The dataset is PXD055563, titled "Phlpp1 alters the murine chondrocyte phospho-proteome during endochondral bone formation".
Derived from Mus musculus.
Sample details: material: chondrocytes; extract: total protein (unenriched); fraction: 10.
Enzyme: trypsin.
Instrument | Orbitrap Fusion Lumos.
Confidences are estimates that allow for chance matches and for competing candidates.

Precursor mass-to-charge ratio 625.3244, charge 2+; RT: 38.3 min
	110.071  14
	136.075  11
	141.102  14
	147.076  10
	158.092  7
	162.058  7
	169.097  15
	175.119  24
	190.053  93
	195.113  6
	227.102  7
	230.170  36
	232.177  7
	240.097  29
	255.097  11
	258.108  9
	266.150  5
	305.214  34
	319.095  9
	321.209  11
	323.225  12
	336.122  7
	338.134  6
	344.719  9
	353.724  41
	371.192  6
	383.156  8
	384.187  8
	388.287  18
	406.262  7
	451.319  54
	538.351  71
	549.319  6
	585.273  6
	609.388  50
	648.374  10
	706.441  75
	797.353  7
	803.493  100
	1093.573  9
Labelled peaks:
451.319,y1
538.351,y2
609.388,y3
706.441,y4
353.724,y4^2
803.493,y5
190.053,b1
319.095,b2
344.719,y4-18^2
255.097,b2-64
383.156,b3-64
162.058,a1
141.102,int. PA-28
169.097,int. PA
195.113,int. PP
240.097,int. EQ-18
258.108,int. EQ
266.150,int. PPA
305.214,whole tag
Sequence: (ac)-M(ox)EQPPASK(tmtpro), probability 99%
Monoisotopic mass: 1248.6345 Da
Cleavages seen: 7 of 7
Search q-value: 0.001
Source protein: Serine/threonine-protein kinase 3 (Stk3, Q9JI10)
Location: 1-8
Species: Mus musculus